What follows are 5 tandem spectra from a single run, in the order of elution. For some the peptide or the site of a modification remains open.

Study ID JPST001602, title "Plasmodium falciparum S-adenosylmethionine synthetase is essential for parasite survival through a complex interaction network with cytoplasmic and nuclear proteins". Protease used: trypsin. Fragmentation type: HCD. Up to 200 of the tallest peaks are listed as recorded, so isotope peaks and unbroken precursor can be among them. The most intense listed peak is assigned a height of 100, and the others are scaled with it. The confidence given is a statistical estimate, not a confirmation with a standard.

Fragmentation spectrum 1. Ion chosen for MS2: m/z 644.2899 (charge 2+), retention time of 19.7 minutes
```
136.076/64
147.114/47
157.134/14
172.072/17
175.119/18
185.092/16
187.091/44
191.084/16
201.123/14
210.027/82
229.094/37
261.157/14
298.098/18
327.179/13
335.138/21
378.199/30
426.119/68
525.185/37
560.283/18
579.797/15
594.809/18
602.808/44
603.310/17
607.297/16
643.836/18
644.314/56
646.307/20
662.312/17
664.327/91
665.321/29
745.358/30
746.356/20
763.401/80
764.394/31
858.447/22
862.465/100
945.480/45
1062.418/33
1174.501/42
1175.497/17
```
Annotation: Y immonium at 136.076, y1 at 147.114, y2 at 261.157, b4 at 525.185, y6 at 763.401
Putative peptide: C[+57.0215]YSNIPYENK
Reliability: 25%

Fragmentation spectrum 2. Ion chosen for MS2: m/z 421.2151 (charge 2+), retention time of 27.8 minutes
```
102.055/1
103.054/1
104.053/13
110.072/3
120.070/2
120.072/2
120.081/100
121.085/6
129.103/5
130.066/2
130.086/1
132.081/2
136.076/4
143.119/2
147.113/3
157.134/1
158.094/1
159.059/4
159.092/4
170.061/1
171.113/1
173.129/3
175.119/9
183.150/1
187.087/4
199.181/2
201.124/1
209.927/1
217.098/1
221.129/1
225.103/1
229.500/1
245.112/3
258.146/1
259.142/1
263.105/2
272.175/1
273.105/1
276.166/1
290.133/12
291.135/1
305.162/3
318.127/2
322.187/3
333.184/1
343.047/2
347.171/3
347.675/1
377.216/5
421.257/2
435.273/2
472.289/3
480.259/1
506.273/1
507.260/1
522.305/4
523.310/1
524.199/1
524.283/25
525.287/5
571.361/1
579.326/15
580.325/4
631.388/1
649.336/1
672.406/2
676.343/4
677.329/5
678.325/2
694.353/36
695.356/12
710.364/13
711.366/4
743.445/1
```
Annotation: F immonium at 120.081, F immonium iso1 at 121.085, int. GL-CO at 143.119, y1-NH3 at 158.094, int. GL at 171.113, y1 at 175.119, b2-H2O at 217.098, y2-NH3 at 305.162, y2 at 322.187, y3 at 435.273, y6-H2O at 676.343, y6-NH3 at 677.329, y6 at 694.353, y6 iso1 at 695.356
Putative peptide: FSDGLFR
Reliability: 50%

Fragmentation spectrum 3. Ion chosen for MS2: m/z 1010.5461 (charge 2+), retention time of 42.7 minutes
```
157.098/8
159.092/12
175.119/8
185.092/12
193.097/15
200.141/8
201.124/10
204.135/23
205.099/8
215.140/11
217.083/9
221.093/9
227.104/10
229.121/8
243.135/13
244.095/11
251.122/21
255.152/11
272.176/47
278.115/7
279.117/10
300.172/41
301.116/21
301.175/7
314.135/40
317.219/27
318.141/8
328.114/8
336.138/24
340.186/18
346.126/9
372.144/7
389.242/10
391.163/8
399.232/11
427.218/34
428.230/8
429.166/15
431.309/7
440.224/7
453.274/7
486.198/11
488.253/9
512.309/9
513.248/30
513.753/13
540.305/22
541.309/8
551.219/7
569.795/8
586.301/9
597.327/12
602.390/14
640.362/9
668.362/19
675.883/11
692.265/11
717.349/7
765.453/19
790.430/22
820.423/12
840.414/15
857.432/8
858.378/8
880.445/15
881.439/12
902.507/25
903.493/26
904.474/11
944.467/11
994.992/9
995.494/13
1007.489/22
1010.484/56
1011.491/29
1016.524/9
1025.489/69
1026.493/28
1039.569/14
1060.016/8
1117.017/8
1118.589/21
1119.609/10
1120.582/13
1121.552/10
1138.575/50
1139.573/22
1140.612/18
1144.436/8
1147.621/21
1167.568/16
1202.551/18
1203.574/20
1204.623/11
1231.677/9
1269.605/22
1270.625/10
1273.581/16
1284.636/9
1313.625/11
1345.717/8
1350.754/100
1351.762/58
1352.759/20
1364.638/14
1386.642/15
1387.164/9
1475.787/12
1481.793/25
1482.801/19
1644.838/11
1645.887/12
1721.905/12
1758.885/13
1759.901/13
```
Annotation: W immonium at 159.092, a2 at 272.176, b2 at 300.172, b2 iso1 at 301.175, y3 at 389.242, b3 at 399.232, y7 at 790.430, y8 at 903.493, b8 at 1016.524, y10 at 1118.589, y11 at 1231.677, y12 at 1345.717
Putative peptide: WIVFENINTISNSIIEK
Reliability: 70%
Probable second peptide in the scan: SPELIGAGDQGIMFGYATDETENYMPLTHHYATLLGK (4+, m/z 1010.99): b2 at 185.092, y2 at 204.135, b3 at 314.135, y3 at 317.219, b4 at 427.218, b7 at 668.362, y8 at 902.507, b11 at 1025.489, y9 at 1039.569, b12 at 1138.575, y10 at 1140.612, b13 at 1269.605, y12 at 1350.754, y13 at 1481.793, y14 at 1644.838, y15 at 1758.885

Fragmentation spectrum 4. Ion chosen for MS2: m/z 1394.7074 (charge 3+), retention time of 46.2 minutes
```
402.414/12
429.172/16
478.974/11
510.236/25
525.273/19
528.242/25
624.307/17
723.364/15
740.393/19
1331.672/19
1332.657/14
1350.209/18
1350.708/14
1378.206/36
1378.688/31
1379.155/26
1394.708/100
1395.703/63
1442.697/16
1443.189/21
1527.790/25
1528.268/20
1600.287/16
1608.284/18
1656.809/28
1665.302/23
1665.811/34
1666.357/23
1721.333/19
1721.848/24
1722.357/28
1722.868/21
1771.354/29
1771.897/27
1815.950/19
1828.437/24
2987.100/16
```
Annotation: no ion series assigned
Putative peptide: unassigned

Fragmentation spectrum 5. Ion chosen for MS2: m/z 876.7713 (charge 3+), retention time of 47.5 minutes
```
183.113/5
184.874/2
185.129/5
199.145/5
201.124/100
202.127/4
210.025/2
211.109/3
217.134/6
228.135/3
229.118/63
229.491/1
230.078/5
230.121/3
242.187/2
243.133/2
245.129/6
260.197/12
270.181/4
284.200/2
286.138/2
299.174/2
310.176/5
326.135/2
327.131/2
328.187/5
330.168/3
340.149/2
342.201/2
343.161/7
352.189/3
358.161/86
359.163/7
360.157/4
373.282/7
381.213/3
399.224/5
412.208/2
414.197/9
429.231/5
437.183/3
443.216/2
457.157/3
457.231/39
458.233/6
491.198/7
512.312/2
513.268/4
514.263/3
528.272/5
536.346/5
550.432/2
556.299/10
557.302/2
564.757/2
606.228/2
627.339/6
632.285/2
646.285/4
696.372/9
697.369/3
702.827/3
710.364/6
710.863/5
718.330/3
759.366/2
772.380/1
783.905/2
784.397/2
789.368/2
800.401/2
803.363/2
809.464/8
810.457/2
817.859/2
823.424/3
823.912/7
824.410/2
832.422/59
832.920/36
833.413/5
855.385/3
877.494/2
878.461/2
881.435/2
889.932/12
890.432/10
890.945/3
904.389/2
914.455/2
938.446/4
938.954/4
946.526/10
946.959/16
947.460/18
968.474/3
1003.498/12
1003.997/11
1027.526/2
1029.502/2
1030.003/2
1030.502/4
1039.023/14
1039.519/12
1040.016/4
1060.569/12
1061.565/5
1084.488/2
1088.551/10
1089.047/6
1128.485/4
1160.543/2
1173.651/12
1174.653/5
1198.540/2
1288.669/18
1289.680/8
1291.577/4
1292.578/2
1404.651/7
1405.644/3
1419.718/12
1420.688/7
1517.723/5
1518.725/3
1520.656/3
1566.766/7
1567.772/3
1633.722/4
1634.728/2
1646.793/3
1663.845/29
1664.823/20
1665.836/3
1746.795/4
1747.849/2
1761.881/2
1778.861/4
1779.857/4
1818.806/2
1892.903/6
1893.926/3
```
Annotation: no ion series assigned
Putative peptide: no peptide assigned